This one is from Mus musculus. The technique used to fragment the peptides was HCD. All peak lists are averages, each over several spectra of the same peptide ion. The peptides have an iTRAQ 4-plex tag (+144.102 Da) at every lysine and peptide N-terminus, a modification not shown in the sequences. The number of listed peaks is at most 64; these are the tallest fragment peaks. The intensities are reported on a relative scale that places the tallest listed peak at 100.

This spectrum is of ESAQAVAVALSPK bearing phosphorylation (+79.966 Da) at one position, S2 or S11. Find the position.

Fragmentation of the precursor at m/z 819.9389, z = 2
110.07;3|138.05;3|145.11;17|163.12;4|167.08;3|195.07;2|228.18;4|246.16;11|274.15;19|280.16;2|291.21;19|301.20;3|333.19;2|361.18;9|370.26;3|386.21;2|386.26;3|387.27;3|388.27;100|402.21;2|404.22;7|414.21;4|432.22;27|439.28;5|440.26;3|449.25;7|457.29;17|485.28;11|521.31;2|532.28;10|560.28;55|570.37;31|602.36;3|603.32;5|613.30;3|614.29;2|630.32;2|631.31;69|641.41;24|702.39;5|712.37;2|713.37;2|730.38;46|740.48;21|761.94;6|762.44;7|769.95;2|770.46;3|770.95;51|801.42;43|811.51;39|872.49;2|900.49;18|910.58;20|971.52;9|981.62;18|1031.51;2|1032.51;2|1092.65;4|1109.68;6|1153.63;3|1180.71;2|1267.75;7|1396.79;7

Assigned site S11: ESAQAVAVALS(+79.97)PK. Fits S11, not S2: b4 at 560.28, b5 at 631.31 and b6 at 730.38.

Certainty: near certain, 99%
Labelled peaks:
145.11	tag ion
246.16	a1
274.15	b1
291.21	y1
333.19	a2
361.18	b2
370.26	y2-H2O
388.27	y2
404.22	a3
414.21	b3-H2O
432.22	b3
457.29	y3-H3PO4
532.28	a4
560.28	b4
570.37	y4-H3PO4
603.32	a5
613.30	b5-H2O
614.29	b5-NH3
631.31	b5
641.41	y5-H3PO4
702.39	a6
712.37	b6-H2O
730.38	b6
740.48	y6-H3PO4
770.95	precursor-H3PO4++
801.42	b7
811.51	y7-H3PO4
872.49	a8
900.49	b8
910.58	y8-H3PO4
971.52	b9
981.62	y9-H3PO4
1109.68	y10-H3PO4
1153.63	b11-H3PO4
1180.71	y11-H3PO4
1267.75	y12-H3PO4